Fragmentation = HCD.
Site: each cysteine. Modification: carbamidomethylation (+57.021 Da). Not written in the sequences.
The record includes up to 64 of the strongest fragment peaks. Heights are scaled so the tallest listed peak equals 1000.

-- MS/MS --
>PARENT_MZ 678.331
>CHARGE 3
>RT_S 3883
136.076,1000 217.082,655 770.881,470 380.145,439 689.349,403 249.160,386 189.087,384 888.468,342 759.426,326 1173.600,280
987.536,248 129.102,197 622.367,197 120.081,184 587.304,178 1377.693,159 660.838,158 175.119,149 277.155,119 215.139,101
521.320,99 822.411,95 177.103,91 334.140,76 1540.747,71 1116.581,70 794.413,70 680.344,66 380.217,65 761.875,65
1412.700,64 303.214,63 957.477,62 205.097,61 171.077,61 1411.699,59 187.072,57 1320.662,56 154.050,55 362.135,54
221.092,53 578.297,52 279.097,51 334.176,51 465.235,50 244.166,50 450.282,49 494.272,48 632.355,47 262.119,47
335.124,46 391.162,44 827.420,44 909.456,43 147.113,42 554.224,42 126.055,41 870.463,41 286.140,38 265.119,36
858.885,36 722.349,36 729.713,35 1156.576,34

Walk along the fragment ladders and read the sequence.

With a charge of 3+, the precursor at m/z 678.331 amounts to 2031.971 Da as a neutral molecule.

From the C-terminus, the y series, with water plus one proton (19.018) as its origin:
y1 175.119: +156.101 = R
y2 303.214: +128.095 = K
y3 450.282: +147.068 = F
y4 521.320: +71.038 = A
y5 622.367: +101.047 = T
y6 759.426: +137.059 = H
y7 888.468: +129.042 = E
y8 987.536: +99.068 = V
y9 1116.581: +129.045 = E
y10 1173.600: +57.019 = G
y11 1320.662: +147.062 = F
y12 1377.693: +57.031 = G
y13 1540.747: +163.054 = Y
Spacing between the final y ion and MH+: 492.23 = a gap that this step does not resolve

b ladder, starting at 1.007 for a proton, read from the N-terminus:
b2 217.082: +216.075 = a gap that may be D + T, or E + S (this step gives no order)
b3 380.145: +163.063 = Y

Joining the ladders at b 380.145 and y 1540.747: 113.09 = L/I

These steps get as far as [gap 216.075]YLYGFGEVEHTAFKR, leaving the gaps open. L = Leu or Ile.

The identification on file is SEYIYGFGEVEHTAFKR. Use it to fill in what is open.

216.075 Da is SE, whose residues add up to 216.075.
Peptide mass: 2031.969 Da (calculated).

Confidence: very strong, 99%
Labelled peaks: imm. Y = 136.076, b2 = 217.082, y13(2+) = 770.881, b3 = 380.145, y12(2+) = 689.349, int. YI-28 = 249.160, a2 = 189.087, y7 = 888.468, y6 = 759.426, y10 = 1173.600, y8 = 987.536, y5 = 622.367, imm. F = 120.081, y10(2+) = 587.304, y12 = 1377.693, y11(2+) = 660.838, y1 = 175.119, int. YI = 277.155, y4 = 521.320, int. GF-28 = 177.103, int. FGE = 334.140, y13 = 1540.747, y9 = 1116.581, y12-18(2+) = 680.344, y6(2+) = 380.217, y13-18(2+) = 761.875, y2 = 303.214, int. GF = 205.097, int. GE = 187.072, y11 = 1320.662, b3-18 = 362.135, int. YG = 221.092, y10-18(2+) = 578.297, int. IYG = 334.176, y3 = 450.282, y8(2+) = 494.272, int. GFG = 262.119, int. GFGE = 391.162, y14(2+) = 827.420, y7-18 = 870.463, int. GEV = 286.140, y10-17 = 1156.576